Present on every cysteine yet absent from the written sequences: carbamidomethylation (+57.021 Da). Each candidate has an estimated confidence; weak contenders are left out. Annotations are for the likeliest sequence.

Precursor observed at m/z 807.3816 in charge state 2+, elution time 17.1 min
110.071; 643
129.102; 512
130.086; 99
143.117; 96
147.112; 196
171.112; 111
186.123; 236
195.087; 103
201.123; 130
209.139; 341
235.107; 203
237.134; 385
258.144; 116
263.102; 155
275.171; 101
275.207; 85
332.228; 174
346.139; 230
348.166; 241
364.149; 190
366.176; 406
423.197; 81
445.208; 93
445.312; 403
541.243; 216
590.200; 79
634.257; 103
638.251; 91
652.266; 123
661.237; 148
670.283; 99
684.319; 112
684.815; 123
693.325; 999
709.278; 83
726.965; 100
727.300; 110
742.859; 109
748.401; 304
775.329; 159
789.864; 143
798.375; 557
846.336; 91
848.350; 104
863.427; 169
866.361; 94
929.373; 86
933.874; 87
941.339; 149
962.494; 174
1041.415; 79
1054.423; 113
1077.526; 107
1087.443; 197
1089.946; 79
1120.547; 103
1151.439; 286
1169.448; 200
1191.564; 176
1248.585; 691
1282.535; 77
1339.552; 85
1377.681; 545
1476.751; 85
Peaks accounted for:
147.112	y1+
275.207	y2+
332.228	y3+
445.312	y4+
748.401	y7+
863.427	y8+
962.494	y9+
1077.526	y10+
1191.564	y11+
1248.585	y12+
693.325	y13++
742.859	y14++
366.176	b3+
423.197	b4+
652.266	b6+
866.361	b8+
1054.423	b10+
1169.448	b11+
1282.535	b12+
1339.552	b13+
670.283	b13++
129.102	y1-H2O+
130.086	y1-NH3+
684.319	y13-H2O++
684.815	y13-NH3++
348.166	b3-H2O+
634.257	b6-H2O+
848.350	b8-H2O+
1151.439	b11-H2O+
201.123	a2+
798.375	precursor-H2O++
143.117	internal LG-CO
171.112	internal LG
186.123	internal GK
195.087	internal HG
209.139	internal VH-CO
237.134	internal VH
110.071	imm(H)
Proposed sequence: EVHGNDVDGMDLGKK 99%
Calculated monoisotopic mass: 1612.7515 Da | Mass error: -1.8 ppm | Backbone bonds with an ion: 13 of 14 | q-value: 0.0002 | Source protein: Myozenin-2 (MYOZ2, Q9NPC6) | Position in protein: 21-35 | Neutral mass: 1612.749 Da | Order not shown by the fragments: G9-M10

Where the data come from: The biological source of the sample is Homo sapiens. Experimental condition: material: right atrium biopsy; clinical group: mitral valve regurgitation; fraction: 11. Proteolysis: trypsin. Precursors were fragmented using HCD; instrument: Q Exactive.